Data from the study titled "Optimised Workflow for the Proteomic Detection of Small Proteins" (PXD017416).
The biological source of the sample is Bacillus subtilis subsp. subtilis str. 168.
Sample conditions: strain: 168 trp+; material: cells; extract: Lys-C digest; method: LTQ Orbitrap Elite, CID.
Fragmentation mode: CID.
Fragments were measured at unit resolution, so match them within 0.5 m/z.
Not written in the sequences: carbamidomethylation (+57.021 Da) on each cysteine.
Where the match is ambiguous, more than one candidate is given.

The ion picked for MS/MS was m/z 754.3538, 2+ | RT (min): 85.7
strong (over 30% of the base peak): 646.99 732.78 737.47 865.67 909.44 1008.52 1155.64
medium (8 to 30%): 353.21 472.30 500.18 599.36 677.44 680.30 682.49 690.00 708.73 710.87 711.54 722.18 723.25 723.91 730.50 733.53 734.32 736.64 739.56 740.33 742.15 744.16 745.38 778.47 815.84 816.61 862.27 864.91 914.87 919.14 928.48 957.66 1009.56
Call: [Carbamyl]-TAHFVMTGAWSEK, good, 85%; else none of these, speculative, 15%
Modifications: carbamylation on the N-terminus
Monoisotopic mass: 1506.6925 Da
Precursor mass error: +0.3 ppm
Cleavages seen: 7 of 12
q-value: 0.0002
Protein: Phosphoserine aminotransferase (serC, P80862)
Protein positions: 93-105
Observed mass: 1506.693 Da
Assigned peaks: y6 677.44, y7 778.47, y8 909.44, y9 1008.52, y10 1155.64, y11(2+) 646.99, y12(2+) 682.49, b3 353.21, b4 500.18, b5 599.36, b6 730.50, a4 472.30, parent-18(2+) 745.38, y9 isotope 1009.56